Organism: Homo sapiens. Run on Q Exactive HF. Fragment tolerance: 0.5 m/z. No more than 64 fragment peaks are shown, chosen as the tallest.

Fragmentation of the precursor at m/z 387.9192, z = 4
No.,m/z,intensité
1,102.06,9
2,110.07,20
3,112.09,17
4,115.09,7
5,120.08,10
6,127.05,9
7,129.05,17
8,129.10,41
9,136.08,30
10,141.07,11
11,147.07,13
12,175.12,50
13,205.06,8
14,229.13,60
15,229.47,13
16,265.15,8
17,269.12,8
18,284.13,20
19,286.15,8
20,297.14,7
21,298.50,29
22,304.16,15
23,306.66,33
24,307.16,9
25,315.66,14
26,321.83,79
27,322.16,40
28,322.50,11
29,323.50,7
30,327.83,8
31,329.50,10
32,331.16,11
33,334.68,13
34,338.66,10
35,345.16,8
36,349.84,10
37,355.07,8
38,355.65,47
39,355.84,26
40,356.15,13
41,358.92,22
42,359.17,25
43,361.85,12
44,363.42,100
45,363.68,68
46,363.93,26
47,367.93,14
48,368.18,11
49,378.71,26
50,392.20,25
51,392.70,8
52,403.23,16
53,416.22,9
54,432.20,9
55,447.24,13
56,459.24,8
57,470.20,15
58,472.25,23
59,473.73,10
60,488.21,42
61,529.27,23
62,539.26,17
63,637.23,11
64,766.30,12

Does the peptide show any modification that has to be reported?
Yes. Mods: phosphorylation on S8.

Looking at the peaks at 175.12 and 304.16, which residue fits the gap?
gap=129.04; residue=glutamate (E); residue mass=129.04

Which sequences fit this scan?
ERSDYDRS(+79.97)RER [0.95]

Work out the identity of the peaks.
102.06 -> a1, 136.08 -> imm Y, 175.12 -> y1, 269.12 -> b2-NH3, 304.16 -> y2, 345.16 -> a3, 355.07 -> b3-H2O, 356.15 -> b3-NH3, 363.42 -> precursor-H3PO4++++, 392.20 -> y5++, 459.24 -> b10+++, 470.20 -> b4-H2O, 488.21 -> b4, 529.27 -> y4-H3PO4, 766.30 -> b6

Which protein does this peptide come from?
Serrate RNA effector molecule homolog (SRRT, Q9BXP5), residues 19 to 29.